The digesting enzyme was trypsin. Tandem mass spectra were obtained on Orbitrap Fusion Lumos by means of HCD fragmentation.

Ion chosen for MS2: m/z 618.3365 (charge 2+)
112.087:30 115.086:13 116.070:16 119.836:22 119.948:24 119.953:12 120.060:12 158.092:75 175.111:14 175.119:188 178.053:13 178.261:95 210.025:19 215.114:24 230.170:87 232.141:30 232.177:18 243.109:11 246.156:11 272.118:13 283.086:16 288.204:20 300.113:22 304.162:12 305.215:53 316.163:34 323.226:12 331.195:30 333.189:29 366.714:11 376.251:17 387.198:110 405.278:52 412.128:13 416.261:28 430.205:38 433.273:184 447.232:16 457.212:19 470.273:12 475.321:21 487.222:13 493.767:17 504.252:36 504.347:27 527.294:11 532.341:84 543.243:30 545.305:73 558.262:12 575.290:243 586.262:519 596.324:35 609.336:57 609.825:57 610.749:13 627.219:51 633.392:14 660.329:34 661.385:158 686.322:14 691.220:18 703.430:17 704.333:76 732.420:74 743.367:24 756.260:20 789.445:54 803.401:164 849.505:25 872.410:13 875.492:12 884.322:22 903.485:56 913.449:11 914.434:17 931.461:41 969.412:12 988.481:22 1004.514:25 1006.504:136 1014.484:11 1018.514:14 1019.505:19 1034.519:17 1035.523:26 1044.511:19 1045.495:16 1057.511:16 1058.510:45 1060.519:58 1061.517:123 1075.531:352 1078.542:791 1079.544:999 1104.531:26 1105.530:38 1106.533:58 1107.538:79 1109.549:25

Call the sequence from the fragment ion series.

With a charge of 2+, the precursor at m/z 618.3365 amounts to 1234.658 Da as a neutral molecule.

From the C-terminus, the y series, with water plus one proton (19.018) as its origin:
y1 175.119: +156.101 = R
y2 232.141: +57.022 = G
y3 333.189: +101.048 = T
y4 447.232: +114.043 = N
y5 504.252: +57.020 = G
y6 575.290: +71.038 = A
y7 704.333: +129.043 = E
y8 803.401: +99.068 = V
Whole peptide (MH+) minus the last y ion: 432.26 = Q with the terminal +304.21

b series, read from the N-terminus, beginning at a proton (1.007):
b1 433.273: +432.266 = Q with the terminal +304.21
b2 532.341: +99.068 = V
b3 661.385: +129.044 = E
b4 732.420: +71.035 = A
b5 789.445: +57.025 = G
b6 903.485: +114.040 = N
MH+ less water exceeds the last b ion by 314.17, corresponding to a stretch that the mass alone does not identify

matched_peptide = [TMTpro]-QVEAGNTGR; calculated_mass = 1234.659 Da.

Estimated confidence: 99%
Ions assigned: y1 (175.119), y2 (232.141), y3 (333.189), y4 (447.232), y5 (504.252), y6 (575.290), y7 (704.333), y8 (803.401), b1 (433.273), b2 (532.341), b3 (661.385), b4 (732.420), b5 (789.445), b6 (903.485), y1-NH3 (158.092), y2-NH3 (215.114), y3-NH3 (316.163), y4-NH3 (430.205), y5-NH3 (487.222), y6-NH3 (558.262), y7-H2O (686.322), a1 (405.278), a2 (504.347), a3 (633.392), a6 (875.492), parent-H2O++ (609.336), parent-NH3++ (609.825), int AGN (243.109), imm. R-NH3 (112.087), cleaved tag (305.215)